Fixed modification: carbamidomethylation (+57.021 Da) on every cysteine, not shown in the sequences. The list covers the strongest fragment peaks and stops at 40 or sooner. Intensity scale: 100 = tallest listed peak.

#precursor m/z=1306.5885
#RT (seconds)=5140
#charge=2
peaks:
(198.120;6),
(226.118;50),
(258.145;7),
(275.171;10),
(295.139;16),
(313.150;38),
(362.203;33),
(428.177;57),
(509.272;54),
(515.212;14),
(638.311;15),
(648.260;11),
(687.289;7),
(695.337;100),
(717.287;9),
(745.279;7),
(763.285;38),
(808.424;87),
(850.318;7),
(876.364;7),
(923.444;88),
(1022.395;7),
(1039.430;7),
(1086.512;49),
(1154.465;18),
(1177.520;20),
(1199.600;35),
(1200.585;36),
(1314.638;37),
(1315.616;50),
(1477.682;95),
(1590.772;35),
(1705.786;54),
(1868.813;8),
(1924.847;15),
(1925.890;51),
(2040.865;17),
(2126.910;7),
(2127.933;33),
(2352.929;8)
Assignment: ATSPQSN[Deamidated]GYDIYDLYDLGEFSQK - 0.95
Mods: deamidation on N7 | Molecular formula: C116H166N26O43 | Calculated monoisotopic mass: 2611.1602 Da | Backbone bonds with an ion: 15 of 22 | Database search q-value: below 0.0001 | Protein match: Glycosyl hydrolase family 13 catalytic domain-containing protein (SMACR_08188, A0A8S8ZMW5) | Protein positions: 70-92
Peak assignments: y(2) at 275.171 | y(3) at 362.203 | y(4) at 509.272 | y(5) at 638.311 | y(6) at 695.337 | y(7) at 808.424 | y(8) at 923.444 | y(9) at 1086.512 | y(10) at 1199.600 | y(11) at 1314.638 | y(12) at 1477.682 | y(13) at 1590.772 | y(14) at 1705.786 | y(16) at 1925.890 | y(18) at 2127.933 | b(7) at 687.289 | b(10) at 1022.395 | y(2)-NH3 at 258.145 | PQ internal at 226.118 | SPQ-H2O internal at 295.139 | SPQ internal at 313.150 | PQSN[Deamidated] internal at 428.177 | PQSN[Deamidated]GY internal at 648.260

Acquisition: Sample organism: Sordaria macrospora. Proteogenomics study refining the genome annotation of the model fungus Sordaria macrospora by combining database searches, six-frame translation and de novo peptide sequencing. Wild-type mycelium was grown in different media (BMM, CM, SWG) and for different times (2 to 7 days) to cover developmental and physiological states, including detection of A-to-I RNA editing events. Sample conditions: strain: R19027 (wild type); genotype: wild type; genome: PRJNA391581; material: mycelium; time: 7 days; medium: BMM liquid medium; method: trypsin digestion, pH 8. Proteolytic enzyme: trypsin.